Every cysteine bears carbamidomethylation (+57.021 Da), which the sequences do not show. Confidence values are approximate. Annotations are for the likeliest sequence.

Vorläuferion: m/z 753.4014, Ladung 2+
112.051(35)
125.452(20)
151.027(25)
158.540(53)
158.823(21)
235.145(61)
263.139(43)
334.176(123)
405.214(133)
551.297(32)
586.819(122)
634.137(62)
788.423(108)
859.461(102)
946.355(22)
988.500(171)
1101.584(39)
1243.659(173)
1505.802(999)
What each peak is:
ion	m/z
y8	788.423
y9	859.461
y10	988.500
y11	1101.584
y11++	551.297
y12++	586.819
y13	1243.659
b2	263.139
b3	334.176
b4	405.214
a2	235.145
precursor	1505.802
Leading candidate: VYAAIEAGDKAAAQK [90%]
Modified residues: none; Chemical formula: C66H108N18O22; Precursor error: -0.2 ppm; Share of listed intensity explained: 90%; Bond coverage: 6 of 14; Organism: Escherichia coli

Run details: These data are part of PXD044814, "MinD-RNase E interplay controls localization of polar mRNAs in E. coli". The sample was sourced from Escherichia coli. Sample conditions: strain: chi1488 (minicell-producing); material: minicells (cell poles); extract: anti-GFP pull-down of MS2-GFP-bound RNA, on-bead tryptic digest. Digestion enzyme: trypsin. Mass spectrometer used: Q Exactive Plus. Note that fragments of known charge are reported as if singly charged.